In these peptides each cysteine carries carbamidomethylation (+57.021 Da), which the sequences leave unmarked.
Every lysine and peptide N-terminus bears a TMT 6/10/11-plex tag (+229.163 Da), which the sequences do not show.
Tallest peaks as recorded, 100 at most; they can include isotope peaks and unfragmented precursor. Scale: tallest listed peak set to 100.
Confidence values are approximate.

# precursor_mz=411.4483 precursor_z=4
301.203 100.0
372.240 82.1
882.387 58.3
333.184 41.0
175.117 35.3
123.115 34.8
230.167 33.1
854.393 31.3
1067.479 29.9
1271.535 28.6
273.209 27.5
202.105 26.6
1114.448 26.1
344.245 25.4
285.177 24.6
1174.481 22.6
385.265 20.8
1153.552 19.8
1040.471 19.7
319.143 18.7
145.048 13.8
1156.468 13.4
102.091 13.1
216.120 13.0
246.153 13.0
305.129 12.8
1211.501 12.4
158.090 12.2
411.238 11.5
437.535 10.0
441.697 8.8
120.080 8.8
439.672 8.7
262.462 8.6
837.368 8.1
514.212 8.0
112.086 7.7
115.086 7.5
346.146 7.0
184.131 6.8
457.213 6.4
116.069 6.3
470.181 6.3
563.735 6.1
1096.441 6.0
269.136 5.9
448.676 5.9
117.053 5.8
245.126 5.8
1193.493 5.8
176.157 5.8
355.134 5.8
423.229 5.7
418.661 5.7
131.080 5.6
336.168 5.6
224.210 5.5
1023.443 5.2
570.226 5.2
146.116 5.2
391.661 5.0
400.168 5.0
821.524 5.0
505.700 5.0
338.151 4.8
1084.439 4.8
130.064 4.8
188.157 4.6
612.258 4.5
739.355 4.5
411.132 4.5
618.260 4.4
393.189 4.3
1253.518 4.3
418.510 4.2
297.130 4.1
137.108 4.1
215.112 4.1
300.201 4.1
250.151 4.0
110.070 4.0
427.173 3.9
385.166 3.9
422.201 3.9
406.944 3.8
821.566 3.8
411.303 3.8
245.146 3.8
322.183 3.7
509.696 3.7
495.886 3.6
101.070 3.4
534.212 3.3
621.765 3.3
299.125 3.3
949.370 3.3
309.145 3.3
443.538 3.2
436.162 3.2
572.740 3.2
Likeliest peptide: AAPFNNWLESAR + a calcium ion in place of two protons (+37.947 Da) (site open) - very likely
Peak annotations: Imm-R-NH3 112.086, Imm-F 120.080, y1-NH3 158.090, y1 175.117, whole tag 230.167, y2 246.153, a1 273.209, b1 301.203, y3 333.184, a2 344.245, b2 372.240, y6++ 400.168, precursor-H2O++++ 406.944, y7-NH3++ 448.676, y8-NH3++ 505.700, y8++ 514.212, y9-H2O 1156.468, y9 1174.481, y10-H2O 1253.518, y10 1271.535

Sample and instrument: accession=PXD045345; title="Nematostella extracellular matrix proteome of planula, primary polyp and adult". Sample: Nematostella vectensis. Sample conditions: material: decellularized mesoglea (extracellular matrix). Digestion protease: trypsin. The instrument was Q Exactive.